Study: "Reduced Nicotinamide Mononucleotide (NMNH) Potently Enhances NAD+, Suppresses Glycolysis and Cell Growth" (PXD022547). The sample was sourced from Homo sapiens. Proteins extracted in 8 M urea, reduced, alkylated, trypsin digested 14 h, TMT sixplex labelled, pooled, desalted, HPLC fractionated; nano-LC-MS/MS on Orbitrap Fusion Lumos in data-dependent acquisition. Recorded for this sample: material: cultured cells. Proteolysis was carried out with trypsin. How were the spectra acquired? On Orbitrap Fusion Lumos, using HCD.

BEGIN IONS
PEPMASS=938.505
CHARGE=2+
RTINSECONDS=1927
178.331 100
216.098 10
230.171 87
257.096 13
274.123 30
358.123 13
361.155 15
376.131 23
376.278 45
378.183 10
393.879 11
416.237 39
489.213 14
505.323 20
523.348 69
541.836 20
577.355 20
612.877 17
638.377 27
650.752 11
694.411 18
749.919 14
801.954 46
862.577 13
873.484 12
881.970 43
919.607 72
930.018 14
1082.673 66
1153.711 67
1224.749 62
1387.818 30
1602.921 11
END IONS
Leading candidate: IC[Carbamidomethyl]SQYAAYGK[TMT6plex]EK[TMT6plex]
P(correct): 99%
Chemical formula: C78[13C]8H136N18[15N]2O24S; Monoisotopic mass: 1874.9966 Da; Observed mass: 1874.995 Da; Residues the ladder does not order: none
Assignments:
ion	m/z
SQ internal	216.098
whole tag	230.171
b2	274.123
C[Carbamidomethyl]SQ-H2O internal	358.123
b3	361.155
C[Carbamidomethyl]SQ internal	376.131
y1	376.278
b4	489.213
y2	505.323
y6 2+	577.355
y7 2+	612.877
y8 2+	694.411
y9-NH3 2+	749.919
y10 2+	801.954
y3	862.577
y11 2+	881.970
y4	919.607
parent-NH3 2+	930.018
y5	1082.673
y6	1153.711
y7	1224.749
y8	1387.818
y10	1602.921